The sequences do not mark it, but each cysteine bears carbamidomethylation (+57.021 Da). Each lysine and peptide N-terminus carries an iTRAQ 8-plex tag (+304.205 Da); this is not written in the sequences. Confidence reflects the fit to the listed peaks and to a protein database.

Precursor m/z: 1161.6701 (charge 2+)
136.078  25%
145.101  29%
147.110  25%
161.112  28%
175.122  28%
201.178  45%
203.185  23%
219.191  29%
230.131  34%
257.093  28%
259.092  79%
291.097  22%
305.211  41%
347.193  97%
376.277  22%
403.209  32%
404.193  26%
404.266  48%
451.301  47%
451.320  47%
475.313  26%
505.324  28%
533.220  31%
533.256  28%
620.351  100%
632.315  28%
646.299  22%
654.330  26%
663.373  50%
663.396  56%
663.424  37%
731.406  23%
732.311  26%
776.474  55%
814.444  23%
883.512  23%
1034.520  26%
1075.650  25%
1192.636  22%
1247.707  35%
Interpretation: VTN(+0.98)WGATLVSLVLPDK
Est. probability: 60%
Alternative assignments: none
Observed mass: 2321.326 Da
Fragment ions: b3+ = 620.351, y3+ = 663.396, y4+ = 776.474, y1+ = 451.320, whole tag = 305.211, b9+ = 1247.707, b2+ = 505.324, y7+ = 1075.650, a1+ = 376.277

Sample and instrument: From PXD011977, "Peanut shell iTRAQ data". The biological material was derived from Arachis hypogaea. Experimental condition: run type: fraction series; material: shell; extract: high-pH reversed-phase peptide fraction; itraq channels: mixed treatment conditions. Digestion of the proteins employed trypsin. Mass spectrometer used: TripleTOF 5600.